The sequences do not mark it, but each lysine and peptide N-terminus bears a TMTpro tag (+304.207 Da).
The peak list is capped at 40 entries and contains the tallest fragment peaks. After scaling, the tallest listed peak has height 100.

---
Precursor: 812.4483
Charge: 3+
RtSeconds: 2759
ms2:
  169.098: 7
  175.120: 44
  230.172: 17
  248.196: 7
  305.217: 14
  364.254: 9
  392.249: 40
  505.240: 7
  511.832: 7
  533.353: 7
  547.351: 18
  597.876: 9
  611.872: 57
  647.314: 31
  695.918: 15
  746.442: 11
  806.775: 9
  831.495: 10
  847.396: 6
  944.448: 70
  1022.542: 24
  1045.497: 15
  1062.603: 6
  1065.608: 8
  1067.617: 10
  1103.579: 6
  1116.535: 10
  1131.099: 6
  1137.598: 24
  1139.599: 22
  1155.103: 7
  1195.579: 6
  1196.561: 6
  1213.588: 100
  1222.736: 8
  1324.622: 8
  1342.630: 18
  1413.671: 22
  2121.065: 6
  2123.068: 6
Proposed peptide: SPTKAEPATPAEAAQSDR (0.99)
Modified residues: only the fixed ones | Formula: C91[13C]14H173N25[15N]4O36 | Calculated mass: 2434.2949 Da | Share of listed intensity explained: 81% | Backbone bonds with an ion: 11 of 17 | Protein: Myb-binding protein 1A (Mybbp1a, Q7TPV4) | Protein positions: 6-23 | Protein's organism: Mus musculus | Residues the ladder does not order: P2-K4, A11-E12, Q15-D17
Peak assignments: int PA (169.098), y1 (175.120), cleaved tag (305.217), a1 (364.254), b1 (392.249), y4 (505.240), b4 2+ (511.832), b5 2+ (547.351), b6 2+ (611.872), y6 (647.314), b8 2+ (695.918), b9 2+ (746.442), precursor-NH3 3+ (806.775), int PTKAE (831.495), y8 (847.396), y9 (944.448), y17 2+ (1022.542), y10 (1045.497), y11 (1116.535), b17 2+ (1131.099), y12-H2O (1195.579), y12-NH3 (1196.561), y12 (1213.588), b6 (1222.736), y13-H2O (1324.622), y13 (1342.630), y14 (1413.671)

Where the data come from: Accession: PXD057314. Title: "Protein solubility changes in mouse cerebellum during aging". Sampled organism(s): Mus musculus. Recorded for this sample: run type: fraction series; material: cerebellum; fraction: 64. Proteins were digested with trypsin. The fragmentation method was HCD, and the measurements were made on Orbitrap Exploris 480.